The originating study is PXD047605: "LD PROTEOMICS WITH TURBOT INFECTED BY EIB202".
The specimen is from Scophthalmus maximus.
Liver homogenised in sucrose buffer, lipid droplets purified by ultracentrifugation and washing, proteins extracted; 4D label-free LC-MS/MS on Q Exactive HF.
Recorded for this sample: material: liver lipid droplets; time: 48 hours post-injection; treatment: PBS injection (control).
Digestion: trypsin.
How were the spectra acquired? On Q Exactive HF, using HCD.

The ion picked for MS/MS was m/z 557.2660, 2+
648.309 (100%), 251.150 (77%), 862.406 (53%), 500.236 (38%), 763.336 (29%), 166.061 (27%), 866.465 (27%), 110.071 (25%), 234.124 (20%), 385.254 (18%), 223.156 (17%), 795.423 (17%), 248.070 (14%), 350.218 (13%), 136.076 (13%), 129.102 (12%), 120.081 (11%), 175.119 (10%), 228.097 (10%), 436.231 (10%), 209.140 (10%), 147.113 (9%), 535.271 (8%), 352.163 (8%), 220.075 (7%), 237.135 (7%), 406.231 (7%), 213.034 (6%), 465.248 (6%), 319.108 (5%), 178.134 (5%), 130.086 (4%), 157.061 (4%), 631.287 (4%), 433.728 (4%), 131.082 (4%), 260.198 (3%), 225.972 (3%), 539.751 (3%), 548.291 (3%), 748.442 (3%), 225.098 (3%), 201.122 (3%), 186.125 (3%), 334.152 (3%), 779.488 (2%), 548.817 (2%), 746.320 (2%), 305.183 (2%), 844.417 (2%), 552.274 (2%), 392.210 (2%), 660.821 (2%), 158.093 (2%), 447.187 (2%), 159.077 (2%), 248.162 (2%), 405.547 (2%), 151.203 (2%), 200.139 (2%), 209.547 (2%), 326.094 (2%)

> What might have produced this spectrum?
1. SC[Carbamidomethyl]AFLETSAK | very high, 99%

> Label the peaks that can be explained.
immonium F = 120.081, y1-H2O = 129.102, y1-NH3 = 130.086, y1 = 147.113, y2-H2O = 200.139, y2-NH3 = 201.122, a2 = 220.075, b2 = 248.070, y3 = 305.183, b3 = 319.108, y4 = 406.231, y5 = 535.271, y7 = 795.423, y8 = 866.465

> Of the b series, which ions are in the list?
b2 and b3.

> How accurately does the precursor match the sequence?
The calculated m/z equals 557.2659; accordingly, the error equals +0.2 ppm.